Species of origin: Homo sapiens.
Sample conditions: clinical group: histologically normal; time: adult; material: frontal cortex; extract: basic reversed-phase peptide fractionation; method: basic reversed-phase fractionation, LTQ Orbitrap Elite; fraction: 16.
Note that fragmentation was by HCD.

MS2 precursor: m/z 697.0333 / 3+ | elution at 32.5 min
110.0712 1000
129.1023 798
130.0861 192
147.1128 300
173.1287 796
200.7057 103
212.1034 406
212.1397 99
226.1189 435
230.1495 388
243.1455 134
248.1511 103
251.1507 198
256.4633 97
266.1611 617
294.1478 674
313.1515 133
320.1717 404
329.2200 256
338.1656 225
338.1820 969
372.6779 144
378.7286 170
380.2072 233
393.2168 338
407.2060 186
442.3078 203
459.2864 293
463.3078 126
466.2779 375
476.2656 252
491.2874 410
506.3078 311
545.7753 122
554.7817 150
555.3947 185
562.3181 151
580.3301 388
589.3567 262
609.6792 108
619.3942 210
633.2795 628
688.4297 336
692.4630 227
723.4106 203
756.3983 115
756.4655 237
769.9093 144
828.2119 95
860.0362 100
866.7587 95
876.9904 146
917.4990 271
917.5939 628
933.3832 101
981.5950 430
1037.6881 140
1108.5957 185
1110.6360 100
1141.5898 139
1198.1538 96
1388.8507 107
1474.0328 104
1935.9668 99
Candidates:
- SIHKNPNTSEPQHLLVM(+15.99)K (prob. 99%)
Mods: oxidation on M17 | Error: -0.3 ppm | Backbone bonds with an ion: 10 of 17 | Protein: Sodium/potassium-transporting ATPase subunit alpha-1 (ATP1A1, P05023) | Precursor neutral mass: 2088.078 Da | Order taken from the database: S1-H3, P6-E10, P11-Q12
Matched peaks:
110.0712  imm H
338.1820  b3
129.1023  y1-18
173.1287  a2
294.1478  y2
491.2874  y8^2
320.1717  b3-18
230.1495  y2-64
580.3301  b5
466.2779  b4
393.2168  y3
506.3078  y4
147.1128  y1
459.2864  y8-64^2
329.2200  y3-64
476.2656  int. PQHL
380.2072  int. HKN
619.3942  y5
442.3078  y4-64
130.0861  y1-17
555.3947  y5-64
378.7286  y6^2
562.3181  b5-18
554.7817  b10^2
313.1515  int. PNT
463.3078  int. HLLV
545.7753  b10-18^2